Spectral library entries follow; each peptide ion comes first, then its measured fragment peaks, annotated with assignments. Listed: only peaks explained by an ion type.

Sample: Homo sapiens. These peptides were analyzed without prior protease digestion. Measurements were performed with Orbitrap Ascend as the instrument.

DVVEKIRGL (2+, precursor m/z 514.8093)
(1028.610) 1000 parent
(913.583) 75 y8
(840.493) 32 b7
(814.515) 478 y7
(715.447) 254 y6
(697.439) 13 y6-H2O
(586.404) 141 y5
(505.803) 11 parent-H2O++
(458.309) 59 y4
(443.211) 12 b4
(358.227) 11 y6++
(349.222) 18 y6-H2O++
(345.224) 18 y3
(314.171) 22 b3
(215.103) 60 b2
(187.108) 240 a2
Probability correct: 0.99

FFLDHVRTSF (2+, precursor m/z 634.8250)
(1268.642) 1000 parent
(1121.577) 211 y9
(1103.567) 120 b9
(974.507) 608 y8
(861.426) 380 y7
(746.392) 267 y6
(609.337) 104 y5
(510.267) 100 y4
(431.215) 77 y7++
(295.145) 148 b2
(267.150) 359 a2
(166.087) 54 y1
(120.081) 453 imm. F
Probability correct: 0.99

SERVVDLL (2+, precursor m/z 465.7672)
(799.431) 412 b7
(781.424) 15 b7-H2O
(771.435) 85 a7
(714.451) 10 y6
(686.347) 1000 b6
(668.336) 18 b6-H2O
(571.320) 79 b5
(543.329) 25 a5
(472.252) 30 b4
(470.273) 20 internal RVVD
(444.257) 15 a4
(373.184) 31 b3
(356.157) 10 b3-NH3
(245.186) 28 y2
(217.083) 11 b2
(189.088) 12 a2
(132.102) 83 y1
Probability correct: 0.99

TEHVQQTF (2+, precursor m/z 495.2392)
(824.391) 279 b7
(807.369) 314 b7-NH3
(806.380) 351 b7-H2O
(723.340) 783 b6
(595.285) 675 b5
(467.226) 448 b4
(404.185) 124 b7-NH3++
(403.693) 250 b7-H2O++
(377.184) 168 y3-H2O
(368.156) 594 b3
(366.180) 129 internal EHV
(365.194) 102 internal HVQ
(298.146) 126 b5++
(267.135) 403 y2
(249.124) 132 y2-H2O
(231.098) 234 b2
(213.087) 120 b2-H2O
(203.103) 485 a2
(166.086) 944 y1
(120.081) 1000 imm. F
(110.071) 265 imm. H
Probability correct: 0.99